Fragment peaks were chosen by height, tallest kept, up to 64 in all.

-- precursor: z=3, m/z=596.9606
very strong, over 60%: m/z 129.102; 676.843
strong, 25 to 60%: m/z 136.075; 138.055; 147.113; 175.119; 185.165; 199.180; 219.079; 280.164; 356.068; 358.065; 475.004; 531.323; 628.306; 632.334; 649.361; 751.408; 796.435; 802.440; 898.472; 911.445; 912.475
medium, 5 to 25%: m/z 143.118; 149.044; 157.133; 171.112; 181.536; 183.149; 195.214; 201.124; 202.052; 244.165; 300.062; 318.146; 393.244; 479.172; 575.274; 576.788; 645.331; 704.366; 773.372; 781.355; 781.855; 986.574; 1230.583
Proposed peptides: {"AM(+15.99)VPLSEM(+15.99)FGYATALR": "90%"}
Mods: oxidation on M2 and oxidation on M8 | Elemental formula: C79H125N19O24S2 | Monoisotopic mass: 1787.8586 Da | Precursor mass error: +0.7 ppm | Explained intensity: 18% | Bond coverage: 6 of 15 | Protein match: Elongation factor G (fusA, A0ABN3ZF15) | Location: 643-658 | Species: Bacillus atrophaeus | Residues the ladder does not order: A1-M2, P4-M8, G10-Y11, A12-L15
Peak assignments:
- 136.075: imm. Y
- 175.119: y1+
- 219.079: b2+
- 318.146: b3+
- 531.323: y5+
- 751.408: y7+
- 898.472: y8+

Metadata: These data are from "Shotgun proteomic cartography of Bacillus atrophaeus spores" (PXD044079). The sample was taken from Bacillus atrophaeus ATCC 9372. Sample conditions: strain: ATCC 9372; material: spores; extract: SDS-PAGE single band, trypsin digest. For digestion, trypsin was used. Acquisition was done on Q Exactive HF.